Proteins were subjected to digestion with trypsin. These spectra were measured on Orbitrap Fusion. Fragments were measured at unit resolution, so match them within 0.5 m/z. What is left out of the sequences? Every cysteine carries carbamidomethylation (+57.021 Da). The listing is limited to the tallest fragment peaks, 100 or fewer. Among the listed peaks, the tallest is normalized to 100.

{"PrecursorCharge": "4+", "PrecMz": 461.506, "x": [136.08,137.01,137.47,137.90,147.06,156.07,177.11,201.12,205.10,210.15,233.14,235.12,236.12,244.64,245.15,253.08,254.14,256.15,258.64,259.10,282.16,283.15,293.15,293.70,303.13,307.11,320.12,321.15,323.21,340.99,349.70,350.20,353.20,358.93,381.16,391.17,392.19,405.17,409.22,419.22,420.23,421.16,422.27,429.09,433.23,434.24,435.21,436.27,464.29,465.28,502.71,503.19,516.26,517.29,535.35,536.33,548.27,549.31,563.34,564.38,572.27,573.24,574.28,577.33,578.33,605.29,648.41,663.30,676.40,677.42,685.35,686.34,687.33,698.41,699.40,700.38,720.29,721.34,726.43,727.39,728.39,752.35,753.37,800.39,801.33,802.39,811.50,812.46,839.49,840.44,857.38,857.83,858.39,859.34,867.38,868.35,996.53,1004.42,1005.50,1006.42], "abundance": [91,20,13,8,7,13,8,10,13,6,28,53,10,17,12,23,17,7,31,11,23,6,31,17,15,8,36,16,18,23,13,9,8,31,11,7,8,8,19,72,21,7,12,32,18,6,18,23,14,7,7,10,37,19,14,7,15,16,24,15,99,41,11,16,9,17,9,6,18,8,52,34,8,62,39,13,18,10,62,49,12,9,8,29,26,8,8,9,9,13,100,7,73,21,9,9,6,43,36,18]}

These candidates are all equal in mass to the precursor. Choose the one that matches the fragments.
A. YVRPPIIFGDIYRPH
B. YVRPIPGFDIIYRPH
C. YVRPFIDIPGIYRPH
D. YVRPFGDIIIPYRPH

A = YVRPPIIFGDIYRPH. Tally of matched b and y ions: 21 for A, 17 for B, 18 for C and 15 for D.

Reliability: 99%
Interpreted peaks:
  136.08 imm Y
  156.07 y1
  205.10 y3 2+
  210.15 b3 2+
  235.12 a2 or y2-H2O
  245.15 b2-H2O
  253.08 y2
  258.64 b4 2+
  307.11 b5 2+
  392.19 y3-NH3
  409.22 y3
  419.22 b3
  429.09 y7 2+
  503.19 y8 2+
  516.26 b4
  572.27 y4
  573.24 y4 M+1
  685.35 y5
  726.43 b6
  800.39 y6
  839.49 b7
  840.44 y14 2+
  857.38 y7
  1004.42 y8